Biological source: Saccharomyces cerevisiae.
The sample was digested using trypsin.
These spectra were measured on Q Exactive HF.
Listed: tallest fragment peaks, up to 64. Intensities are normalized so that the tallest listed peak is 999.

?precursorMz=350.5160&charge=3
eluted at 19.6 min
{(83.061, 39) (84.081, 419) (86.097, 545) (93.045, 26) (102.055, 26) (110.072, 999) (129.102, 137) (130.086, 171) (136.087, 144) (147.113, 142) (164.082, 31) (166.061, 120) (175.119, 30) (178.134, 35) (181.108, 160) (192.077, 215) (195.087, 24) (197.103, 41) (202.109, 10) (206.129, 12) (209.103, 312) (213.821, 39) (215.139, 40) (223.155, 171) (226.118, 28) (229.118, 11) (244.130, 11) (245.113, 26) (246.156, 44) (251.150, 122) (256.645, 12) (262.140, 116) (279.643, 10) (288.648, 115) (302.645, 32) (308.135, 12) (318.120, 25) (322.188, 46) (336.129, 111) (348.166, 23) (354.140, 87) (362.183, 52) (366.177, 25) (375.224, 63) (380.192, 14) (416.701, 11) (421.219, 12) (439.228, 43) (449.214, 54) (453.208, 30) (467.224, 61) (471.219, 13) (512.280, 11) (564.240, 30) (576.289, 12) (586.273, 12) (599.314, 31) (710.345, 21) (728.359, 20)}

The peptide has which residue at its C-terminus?
It is lysine (K).

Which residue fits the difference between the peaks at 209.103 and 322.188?
Observed 113.085, residue mass 113.084, matched to leucine or isoleucine (L/I).

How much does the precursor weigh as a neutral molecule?
With 1.00728 as the proton mass, (m/z − 1.00728) × 3 = 1048.526 Da.

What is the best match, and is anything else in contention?
1. AHIESHLDK (prob. 99%)

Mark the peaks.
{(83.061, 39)[?] (84.081, 419)[imm. K-NH3] (86.097, 545)[imm. L/I] (93.045, 26)[?] (102.055, 26)[imm. E] (110.072, 999)[imm. H] (129.102, 137)[y(1)-H2O] (130.086, 171)[y(1)-NH3] (136.087, 144)[?] (147.113, 142)[y(1)] (164.082, 31)[?] (166.061, 120)[?] (175.119, 30)[?] (178.134, 35)[?] (181.108, 160)[a(2)] (192.077, 215)[?] (195.087, 24)[?] (197.103, 41)[?] (202.109, 10)[?] (206.129, 12)[?] (209.103, 312)[b(2)] (213.821, 39)[?] (215.139, 40)[?] (223.155, 171)[internal HI-CO] (226.118, 28)[b(4)^2] (229.118, 11)[internal LD] (244.130, 11)[y(2)-H2O] (245.113, 26)[y(2)-NH3] (246.156, 44)[?] (251.150, 122)[internal HI] (256.645, 12)[y(4)^2] (262.140, 116)[y(2)] (279.643, 10)[?] (288.648, 115)[?] (302.645, 32)[?] (308.135, 12)[?] (318.120, 25)[?] (322.188, 46)[b(3)] (336.129, 111)[internal ESH-H2O] (348.166, 23)[?] (354.140, 87)[internal ESH] (362.183, 52)[internal HIE-H2O] (366.177, 25)[internal HLD] (375.224, 63)[y(3)] (380.192, 14)[internal HIE] (416.701, 11)[?] (421.219, 12)[y(7)^2] (439.228, 43)[?] (449.214, 54)[?] (453.208, 30)[internal SHLD] (467.224, 61)[internal HIES] (471.219, 13)[?] (512.280, 11)[y(4)] (564.240, 30)[?] (576.289, 12)[?] (586.273, 12)[?] (599.314, 31)[y(5)] (710.345, 21)[y(6)-H2O] (728.359, 20)[y(6)]}

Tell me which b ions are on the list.
b2, b3 and b4.

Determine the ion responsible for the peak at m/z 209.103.
The peak at m/z 209.103 is assigned to b(2), which represents the first 2 residues (AH), charge 1+.